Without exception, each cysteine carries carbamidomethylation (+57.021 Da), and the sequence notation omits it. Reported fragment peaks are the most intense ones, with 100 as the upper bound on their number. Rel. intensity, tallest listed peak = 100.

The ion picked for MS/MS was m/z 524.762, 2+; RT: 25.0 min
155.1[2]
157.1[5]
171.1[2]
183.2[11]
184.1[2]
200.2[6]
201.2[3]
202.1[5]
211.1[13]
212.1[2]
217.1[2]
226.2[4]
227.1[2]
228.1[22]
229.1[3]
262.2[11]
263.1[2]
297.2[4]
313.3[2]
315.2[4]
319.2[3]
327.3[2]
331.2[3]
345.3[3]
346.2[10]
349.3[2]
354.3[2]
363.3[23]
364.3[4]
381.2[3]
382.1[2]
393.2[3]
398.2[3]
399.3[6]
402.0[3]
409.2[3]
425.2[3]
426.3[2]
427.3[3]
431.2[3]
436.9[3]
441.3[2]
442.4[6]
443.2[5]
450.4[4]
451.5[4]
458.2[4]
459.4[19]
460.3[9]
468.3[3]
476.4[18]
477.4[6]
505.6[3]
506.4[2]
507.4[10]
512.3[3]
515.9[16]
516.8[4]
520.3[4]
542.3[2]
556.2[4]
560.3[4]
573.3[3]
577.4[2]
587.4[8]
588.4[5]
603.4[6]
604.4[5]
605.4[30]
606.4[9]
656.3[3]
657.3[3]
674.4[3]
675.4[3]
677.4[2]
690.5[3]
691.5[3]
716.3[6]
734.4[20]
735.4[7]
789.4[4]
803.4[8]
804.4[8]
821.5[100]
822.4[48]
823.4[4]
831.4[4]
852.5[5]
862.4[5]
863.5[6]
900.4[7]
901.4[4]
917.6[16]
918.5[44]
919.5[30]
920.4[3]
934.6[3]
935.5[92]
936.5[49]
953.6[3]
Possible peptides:
1. INSEELTDK (99%)
Molecular formula: C43H73N11O19
Calculated mass: 1047.5084 Da
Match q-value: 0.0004
Measured neutral mass: 1047.509 Da
Residues whose order the peaks leave open: D8-K9
Ion assignments:
  262.2 y(2)
  363.3 y(3)
  476.4 y(4)
  605.4 y(5)
  734.4 y(6)
  821.5 y(7)
  935.5 y(8)
  228.1 b(2)
  315.2 b(3)
  573.3 b(5)
  345.3 y(3)-H2O
  346.2 y(3)-NH3
  587.4 y(5)-H2O
  803.4 y(7)-H2O
  918.5 y(8)-NH3
  211.1 b(2)-NH3
  297.2 b(3)-H2O
  427.3 b(4)-NH3
  200.2 a(2)
  459.4 y(8)-H2O^2+ or y(4)-NH3
  515.9 p-H2O^2+
  364.3 y(3) iso1
  477.4 y(4) iso1
  606.4 y(5) iso1
  735.4 y(6) iso1
  822.4 y(7) iso1
  919.5 y(8)-NH3 iso1
  936.5 y(8) iso1

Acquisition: Proteins were cut into peptides with trypsin. Measured on Orbitrap Fusion Lumos (HCD). Low-resolution MS/MS; allow 0.5 m/z on fragment masses.